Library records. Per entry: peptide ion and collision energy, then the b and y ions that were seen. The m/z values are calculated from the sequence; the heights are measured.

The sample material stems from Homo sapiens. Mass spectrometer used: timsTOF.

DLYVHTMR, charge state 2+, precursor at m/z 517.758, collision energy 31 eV
392.182; 0.667 = b3
407.207; 0.353 = y3
544.266; 1.000 = y4
643.334; 0.471 = y5
806.398; 0.274 = y6
860.397; 0.523 = b7

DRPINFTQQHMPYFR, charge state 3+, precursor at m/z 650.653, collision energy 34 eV
425.705; 0.842 = y6^2
482.272; 0.418 = b4
485.251; 0.234 = y3
550.778; 0.516 = b9^2
582.303; 0.418 = y4
596.315; 0.185 = b5
619.307; 1.000 = b10^2
684.828; 0.424 = b11^2
713.344; 0.266 = y5
733.354; 0.348 = b12^2
743.383; 0.163 = b6
839.912; 0.478 = y13^2
844.431; 0.120 = b7
850.403; 0.255 = y6
972.490; 0.255 = b8
978.461; 0.277 = y7
1100.548; 0.120 = b9
1106.520; 0.359 = y8

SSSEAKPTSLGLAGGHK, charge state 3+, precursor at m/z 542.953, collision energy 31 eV
284.172; 1.000 = y2
398.215; 0.764 = y4
462.183; 0.827 = b5
469.252; 0.773 = y5
582.336; 0.646 = y6
618.857; 0.864 = y13^2
639.357; 0.691 = y7
672.344; 0.354 = b15^2
683.378; 0.318 = y14^2
726.894; 0.845 = y15^2
770.410; 0.746 = y16^2
875.411; 0.209 = b9
1037.574; 0.100 = y11
1343.680; 0.209 = b15

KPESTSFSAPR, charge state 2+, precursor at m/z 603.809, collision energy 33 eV
355.198; 0.663 = b3
577.309; 0.600 = y5
664.341; 0.758 = y6
852.421; 1.000 = y8
981.464; 0.453 = y9
1078.516; 0.316 = y10

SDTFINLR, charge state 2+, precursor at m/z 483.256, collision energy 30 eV
402.246; 0.574 = y3
515.330; 1.000 = y4
662.398; 0.442 = y5
763.446; 0.419 = y6
878.473; 0.535 = y7

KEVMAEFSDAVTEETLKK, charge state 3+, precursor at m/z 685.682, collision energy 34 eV
489.340; 0.721 = y4
688.333; 0.206 = b6
747.425; 0.647 = y6
835.402; 1.000 = b7
848.472; 0.868 = y7
899.451; 0.824 = y16^2
922.434; 0.632 = b8
947.541; 0.412 = y8
1037.461; 0.515 = b9
1108.498; 0.853 = b10

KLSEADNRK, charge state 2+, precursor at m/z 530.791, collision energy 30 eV
417.257; 0.672 = y3
458.261; 0.672 = b4
532.284; 1.000 = y4
603.321; 0.352 = y5
732.363; 0.328 = y6
819.396; 0.320 = y7
914.469; 0.680 = b8
932.480; 0.703 = y8

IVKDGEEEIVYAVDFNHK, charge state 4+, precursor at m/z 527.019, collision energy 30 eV
284.172; 0.184 = y2
380.193; 0.932 = y6^2
415.711; 0.524 = y7^2
497.243; 0.272 = y8^2
545.283; 0.551 = y4
546.777; 1.000 = y9^2
603.319; 0.184 = y10^2
660.310; 0.401 = y5
759.378; 0.599 = y6
771.388; 0.374 = b7
830.416; 0.619 = y7
900.431; 0.490 = b8
993.479; 0.422 = y8
1092.547; 0.320 = y9

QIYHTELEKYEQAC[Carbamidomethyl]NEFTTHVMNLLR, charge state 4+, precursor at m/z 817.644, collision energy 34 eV
441.753; 0.867 = y7^2
616.334; 0.673 = y10^2
646.370; 0.327 = y5
745.439; 0.367 = y6
817.396; 0.940 = b13^2
817.893; 1.000 = y13^2
882.498; 0.267 = y7
885.446; 0.400 = b7
954.433; 0.307 = b15^2
1018.955; 0.547 = b16^2

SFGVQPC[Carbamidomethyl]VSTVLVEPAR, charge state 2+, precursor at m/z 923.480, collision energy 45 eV
235.108; 0.394 = b2
292.129; 0.788 = b3
343.209; 1.000 = y3
391.198; 0.394 = b4
472.251; 0.314 = y4
519.256; 0.175 = b5
571.320; 0.212 = y5
616.309; 0.511 = b6
684.404; 0.336 = y6
776.340; 0.956 = b7
783.472; 0.175 = y7
884.520; 0.307 = y8
971.552; 0.409 = y9
1070.620; 0.401 = y10
1162.556; 0.562 = b11
1230.651; 0.380 = y11
1327.704; 0.372 = y12
1455.762; 0.307 = y13